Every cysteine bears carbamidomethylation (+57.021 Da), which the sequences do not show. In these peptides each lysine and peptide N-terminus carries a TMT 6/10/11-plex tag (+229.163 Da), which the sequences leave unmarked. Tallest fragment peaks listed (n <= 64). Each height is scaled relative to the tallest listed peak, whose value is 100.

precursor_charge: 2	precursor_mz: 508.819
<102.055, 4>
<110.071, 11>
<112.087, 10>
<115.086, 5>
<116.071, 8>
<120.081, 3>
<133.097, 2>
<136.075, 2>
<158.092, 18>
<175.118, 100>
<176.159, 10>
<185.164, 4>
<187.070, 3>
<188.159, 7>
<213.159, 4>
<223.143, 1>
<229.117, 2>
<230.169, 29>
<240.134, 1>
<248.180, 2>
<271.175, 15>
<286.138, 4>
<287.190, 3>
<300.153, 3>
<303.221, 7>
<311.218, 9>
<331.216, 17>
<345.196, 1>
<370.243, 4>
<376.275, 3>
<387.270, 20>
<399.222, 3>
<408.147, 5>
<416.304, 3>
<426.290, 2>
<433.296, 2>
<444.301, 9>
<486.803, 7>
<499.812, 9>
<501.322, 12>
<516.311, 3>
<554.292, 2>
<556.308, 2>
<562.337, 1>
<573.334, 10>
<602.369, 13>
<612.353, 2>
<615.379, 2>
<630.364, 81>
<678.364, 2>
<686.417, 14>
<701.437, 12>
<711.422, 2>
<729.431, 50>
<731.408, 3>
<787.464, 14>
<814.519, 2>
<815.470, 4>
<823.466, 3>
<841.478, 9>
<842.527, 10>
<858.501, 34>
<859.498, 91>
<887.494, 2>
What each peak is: 102.055 (Imm-E), 112.087 (Imm-R-NH3), 158.092 (y1-NH3), 175.118 (y1), 185.164 (int VL-CO), 187.070 (int GE), 213.159 (int VL), 229.117 (int EV), 230.169 (tag ion), 271.175 (y2-NH3), 286.138 (int GEV), 300.153 (int IGE), 303.221 (a1), 331.216 (b1), 370.243 (y3-NH3), 387.270 (y3), 399.222 (int IGEV), 416.304 (a2), 426.290 (b2-H2O), 444.301 (b2), 499.812 (prec-H2O(2+)), 501.322 (b3), 516.311 (y4), 556.308 (y5-NH3), 573.334 (y5), 602.369 (a4), 612.353 (b4-H2O), 630.364 (b4), 686.417 (y6), 701.437 (a5), 711.422 (b5-H2O), 729.431 (b5)
Proposed sequence: TIGEVLR
Probability: 0.99
Modified residues: only the fixed ones | Molecular formula: C42[13C]4H82N11[15N]O13 | Intensity explained: 64% | Backbone bonds with an ion: 6 of 6 | Species: Nematostella vectensis | Measured neutral mass: 1015.623 Da | Residues whose order the peaks leave open: none

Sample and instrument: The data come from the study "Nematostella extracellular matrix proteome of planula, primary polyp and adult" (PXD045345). Sample: Nematostella vectensis. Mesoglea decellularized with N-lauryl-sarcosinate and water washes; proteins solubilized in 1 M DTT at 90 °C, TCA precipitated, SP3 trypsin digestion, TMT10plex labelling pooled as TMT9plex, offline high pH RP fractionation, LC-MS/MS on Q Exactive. Conditions of this sample: material: decellularized mesoglea (extracellular matrix). The peptides result from digestion with trypsin. Acquisition instrument: Q Exactive.